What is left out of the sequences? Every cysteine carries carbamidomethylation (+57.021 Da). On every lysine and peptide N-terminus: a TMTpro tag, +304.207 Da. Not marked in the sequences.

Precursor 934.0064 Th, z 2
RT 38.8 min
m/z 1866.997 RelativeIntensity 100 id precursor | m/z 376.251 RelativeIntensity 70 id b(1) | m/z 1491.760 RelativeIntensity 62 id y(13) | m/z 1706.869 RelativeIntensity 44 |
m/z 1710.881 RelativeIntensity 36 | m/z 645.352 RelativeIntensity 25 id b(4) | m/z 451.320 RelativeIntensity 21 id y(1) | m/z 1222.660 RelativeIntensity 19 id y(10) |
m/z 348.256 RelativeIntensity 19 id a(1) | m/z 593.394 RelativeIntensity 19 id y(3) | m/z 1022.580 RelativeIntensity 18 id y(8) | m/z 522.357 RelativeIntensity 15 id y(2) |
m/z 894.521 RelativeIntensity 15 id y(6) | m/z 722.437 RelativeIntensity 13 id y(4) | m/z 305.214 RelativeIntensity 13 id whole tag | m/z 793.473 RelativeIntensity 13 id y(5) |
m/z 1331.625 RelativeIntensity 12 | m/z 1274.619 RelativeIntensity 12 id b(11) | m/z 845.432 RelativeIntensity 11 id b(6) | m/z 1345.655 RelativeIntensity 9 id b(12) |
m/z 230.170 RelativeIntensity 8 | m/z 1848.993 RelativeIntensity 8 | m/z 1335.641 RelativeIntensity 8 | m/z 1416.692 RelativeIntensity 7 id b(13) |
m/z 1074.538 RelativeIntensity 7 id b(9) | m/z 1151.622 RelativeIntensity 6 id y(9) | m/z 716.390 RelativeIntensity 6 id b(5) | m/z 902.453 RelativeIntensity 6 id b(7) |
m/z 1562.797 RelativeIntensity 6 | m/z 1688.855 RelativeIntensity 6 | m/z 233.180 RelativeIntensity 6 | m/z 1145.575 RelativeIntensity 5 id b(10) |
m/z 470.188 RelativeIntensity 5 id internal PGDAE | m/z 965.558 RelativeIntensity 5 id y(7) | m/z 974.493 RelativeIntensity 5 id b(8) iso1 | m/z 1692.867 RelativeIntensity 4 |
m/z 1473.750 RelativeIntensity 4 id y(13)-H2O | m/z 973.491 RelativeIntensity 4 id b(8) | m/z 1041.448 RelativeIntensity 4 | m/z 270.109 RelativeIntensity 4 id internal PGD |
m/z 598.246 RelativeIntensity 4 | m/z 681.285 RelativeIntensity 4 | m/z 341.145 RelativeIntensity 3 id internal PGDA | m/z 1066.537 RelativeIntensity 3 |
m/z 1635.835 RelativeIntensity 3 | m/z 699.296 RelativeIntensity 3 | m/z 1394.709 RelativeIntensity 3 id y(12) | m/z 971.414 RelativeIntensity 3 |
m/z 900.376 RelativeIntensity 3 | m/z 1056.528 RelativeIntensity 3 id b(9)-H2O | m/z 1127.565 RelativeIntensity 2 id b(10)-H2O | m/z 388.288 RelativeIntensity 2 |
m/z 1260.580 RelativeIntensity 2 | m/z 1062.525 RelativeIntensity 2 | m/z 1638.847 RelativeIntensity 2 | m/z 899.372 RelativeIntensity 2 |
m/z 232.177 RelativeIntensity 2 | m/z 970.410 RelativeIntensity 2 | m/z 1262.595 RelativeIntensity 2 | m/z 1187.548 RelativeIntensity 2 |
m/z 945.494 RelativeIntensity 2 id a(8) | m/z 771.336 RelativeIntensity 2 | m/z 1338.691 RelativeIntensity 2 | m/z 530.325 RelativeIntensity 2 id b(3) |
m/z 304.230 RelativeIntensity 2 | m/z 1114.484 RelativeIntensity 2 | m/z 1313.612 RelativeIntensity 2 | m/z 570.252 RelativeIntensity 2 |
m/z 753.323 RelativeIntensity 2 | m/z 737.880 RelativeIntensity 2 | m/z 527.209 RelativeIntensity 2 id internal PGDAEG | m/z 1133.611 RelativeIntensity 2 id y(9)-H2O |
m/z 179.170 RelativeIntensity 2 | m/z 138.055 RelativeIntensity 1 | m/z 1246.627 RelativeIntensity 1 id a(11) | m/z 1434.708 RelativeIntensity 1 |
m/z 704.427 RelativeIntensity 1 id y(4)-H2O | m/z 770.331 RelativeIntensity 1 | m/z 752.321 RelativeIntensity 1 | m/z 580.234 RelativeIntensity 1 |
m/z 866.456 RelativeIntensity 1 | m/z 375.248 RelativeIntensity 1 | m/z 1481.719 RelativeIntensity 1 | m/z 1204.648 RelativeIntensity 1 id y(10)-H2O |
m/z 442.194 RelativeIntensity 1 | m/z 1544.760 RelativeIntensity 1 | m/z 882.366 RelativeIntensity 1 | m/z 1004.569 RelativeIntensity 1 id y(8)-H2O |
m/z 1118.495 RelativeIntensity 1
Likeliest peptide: APGDAEGATAEAAK
Reliability: 99%
Chemical formula: C67[13C]14H133N17[15N]4O28; Precursor mass error: +0.1 ppm; From protein: Cortactin-binding protein 2 (Cttnbp2, Q2IBD4); Residues: 15-28; Precursor neutral mass: 1865.998 Da; Residues whose order the peaks leave open: none

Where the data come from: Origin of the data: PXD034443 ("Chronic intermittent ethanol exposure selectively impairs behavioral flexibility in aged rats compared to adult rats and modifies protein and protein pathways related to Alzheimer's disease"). The sample analysed here came from Rattus norvegicus. Conditions of this sample: material: hippocampus; time: aged (70 weeks old at start); tmt mix: ethanol gavage and water gavage rats; fraction: 14. The enzyme used for digestion was trypsin. Spectra from Q Exactive HF.